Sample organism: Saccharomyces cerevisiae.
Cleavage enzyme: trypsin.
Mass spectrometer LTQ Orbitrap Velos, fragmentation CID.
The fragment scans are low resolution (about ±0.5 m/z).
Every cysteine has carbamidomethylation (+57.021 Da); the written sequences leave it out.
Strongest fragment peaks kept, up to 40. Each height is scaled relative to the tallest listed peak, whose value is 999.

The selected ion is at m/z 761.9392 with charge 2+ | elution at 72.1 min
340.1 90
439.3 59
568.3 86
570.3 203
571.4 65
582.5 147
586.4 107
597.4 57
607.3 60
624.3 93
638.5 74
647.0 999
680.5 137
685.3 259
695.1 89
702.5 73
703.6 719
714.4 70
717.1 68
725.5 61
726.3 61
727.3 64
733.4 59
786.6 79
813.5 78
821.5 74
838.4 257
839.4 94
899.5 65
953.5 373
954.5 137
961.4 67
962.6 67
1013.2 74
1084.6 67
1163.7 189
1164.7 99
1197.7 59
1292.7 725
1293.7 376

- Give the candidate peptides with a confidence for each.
  LVLIANDVDPIELV
Confidence: 0.99
Next best: nothing close

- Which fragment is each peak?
  - b4, 439.3
- y5, 570.3
- y5 isotope, 571.4
- b6-NH3, 607.3
- b6, 624.3
- y6, 685.3
- b8-NH3, 821.5
- b8, 838.4
- b8 isotope, 839.4
- y8, 899.5
- b9, 953.5
- b9 isotope, 954.5
- y10, 1084.6
- b11, 1163.7
- b11 isotope, 1164.7
- y11, 1197.7
- b12, 1292.7
- b12 isotope, 1293.7

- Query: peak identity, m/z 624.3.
  That peak, m/z 624.3, is b6: the first 6 residues (LVLIAN), charge 1+.